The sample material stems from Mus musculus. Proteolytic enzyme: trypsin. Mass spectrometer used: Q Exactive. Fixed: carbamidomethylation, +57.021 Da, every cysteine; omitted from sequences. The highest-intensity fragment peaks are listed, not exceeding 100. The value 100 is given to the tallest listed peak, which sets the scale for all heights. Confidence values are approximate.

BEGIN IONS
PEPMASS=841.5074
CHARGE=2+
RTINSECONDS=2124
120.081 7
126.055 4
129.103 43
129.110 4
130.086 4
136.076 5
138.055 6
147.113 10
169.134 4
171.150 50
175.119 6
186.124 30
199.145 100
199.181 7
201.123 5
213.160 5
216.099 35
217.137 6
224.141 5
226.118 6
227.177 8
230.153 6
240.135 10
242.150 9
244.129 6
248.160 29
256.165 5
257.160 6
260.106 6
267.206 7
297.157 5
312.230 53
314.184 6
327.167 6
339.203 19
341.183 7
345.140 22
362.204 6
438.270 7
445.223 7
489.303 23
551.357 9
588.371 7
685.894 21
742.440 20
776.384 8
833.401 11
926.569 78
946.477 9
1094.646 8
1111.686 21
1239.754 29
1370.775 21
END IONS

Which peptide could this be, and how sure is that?
* VVIMGAGKPAAVVLQTK [99%]

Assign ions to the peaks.
147.11 is y1; 248.16 is y2; 489.30 is y4; 588.37 is y5; 926.57 is y9; 1111.69 is y11; 1239.75 is y13; 1370.78 is y14; 685.89 is y14 2+; 742.44 is y15 2+; 199.15 is b2; 312.23 is b3; 1094.65 is b12; 129.10 is y1-H2O; 130.09 is y1-NH3; 230.15 is y2-H2O; 171.15 is a2; 186.12 is internal GK; 213.16 is internal VI; 240.14 is internal PAA; 242.15 is internal LQ; 257.16 is internal AGK; 260.11 is internal MGA; 314.18 is internal GAGK; 339.20 is internal PAAV; 438.27 is internal PAAVV; 551.36 is internal PAAVVL

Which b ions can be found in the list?
b2, b3 and b12.